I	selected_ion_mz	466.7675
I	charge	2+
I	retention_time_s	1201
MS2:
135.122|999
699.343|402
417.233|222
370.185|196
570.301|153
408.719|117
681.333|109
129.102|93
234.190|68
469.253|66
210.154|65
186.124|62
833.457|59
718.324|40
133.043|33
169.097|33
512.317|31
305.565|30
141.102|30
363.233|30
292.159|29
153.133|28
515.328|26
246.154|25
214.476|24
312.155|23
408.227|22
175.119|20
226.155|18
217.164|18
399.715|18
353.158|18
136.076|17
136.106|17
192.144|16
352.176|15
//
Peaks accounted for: 153.133: y1 | 210.154: y2 | 370.185: y3 | 469.253: y4 | 570.301: y5 | 699.343: y6 | 833.457: y7 | 417.233: y7++ | 234.190: b2 | 363.233: b3 | 135.122: y1-H2O | 136.106: y1-NH3 | 192.144: y2-H2O | 352.176: y3-H2O | 353.158: y3-NH3 | 681.333: y6-H2O | 408.227: y7-H2O++ | 408.719: y7-NH3++ | 217.164: b2-NH3 | 133.043: immonium C(cam)
Proposed peptide: VK[+6.0201]ETVC[+57.0215]GK[+6.0201] 0.99
Formula: C26[13C]12H69N11O13S | Theoretical neutral mass: 931.5200 Da | Precursor mass error: +0.5 ppm | Intensity explained: 84% | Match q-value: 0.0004 | Measured neutral mass: 931.520 Da

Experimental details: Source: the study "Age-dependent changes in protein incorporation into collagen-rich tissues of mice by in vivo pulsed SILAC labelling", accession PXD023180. The biological material was derived from Mus musculus. Sample conditions: treatment: pulsed SILAC heavy lysine diet. The proteins were cleaved with trypsin. Fragmentation | HCD.